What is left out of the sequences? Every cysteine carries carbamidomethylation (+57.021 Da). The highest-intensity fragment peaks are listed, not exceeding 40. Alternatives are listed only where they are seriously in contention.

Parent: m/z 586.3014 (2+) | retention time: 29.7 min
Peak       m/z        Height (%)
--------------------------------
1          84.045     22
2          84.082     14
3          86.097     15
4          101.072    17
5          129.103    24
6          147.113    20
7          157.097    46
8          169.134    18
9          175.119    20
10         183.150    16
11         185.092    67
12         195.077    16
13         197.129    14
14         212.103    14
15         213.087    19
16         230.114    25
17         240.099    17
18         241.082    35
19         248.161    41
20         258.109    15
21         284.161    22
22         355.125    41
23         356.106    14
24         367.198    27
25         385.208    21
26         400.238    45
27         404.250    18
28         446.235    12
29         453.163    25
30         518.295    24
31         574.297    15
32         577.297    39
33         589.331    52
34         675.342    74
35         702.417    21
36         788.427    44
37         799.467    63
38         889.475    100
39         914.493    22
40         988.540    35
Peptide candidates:
1. QEDPLANGVTK, secure
PTMs: none | Precursor error: +0.2 ppm | Bonds covered: 8 of 10 | Protein's organism: Paracoccus denitrificans | Measured neutral mass: 1170.588 Da | Order taken from the database: Q1-E2, G8-V9
Assignments: 84.045 imm(E-H2O) | 84.082 imm(K-NH3) | 86.097 imm(L/I) | 101.072 a1 | 129.103 y1-H2O | 147.113 y1 | 157.097 int GV | 213.087 int DP | 230.114 a2 | 240.099 b2-H2O | 241.082 b2-NH3 | 248.161 y2 | 258.109 b2 | 355.125 b3-H2O | 356.106 b3-NH3 | 400.238 y8^2 | 404.250 y4 | 453.163 b4-NH3 | 518.295 y5 | 577.297 prec-H2O^2 | 589.331 y6 | 702.417 y7 | 799.467 y8 | 914.493 y9
Further peaks fit a co-eluting peptide: SPVTITQAAER (2+), giving 175.119 y1 | 185.092 b2 | 284.161 b3 | 385.208 b4 | 446.235 y4 | 574.297 y5 | 675.342 y6 | 788.427 y7 | 889.475 y8 | 988.540 y9

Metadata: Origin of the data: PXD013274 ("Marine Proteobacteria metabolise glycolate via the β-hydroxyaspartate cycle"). In terms of species, the sample is from Paracoccus denitrificans PD1222. The sample: strain: PD1222; material: cells; time: mid-exponential phase; extract: SDS lysate, tryptic peptides (SP3). Digestion of the proteins employed trypsin. The instrument used was Q Exactive.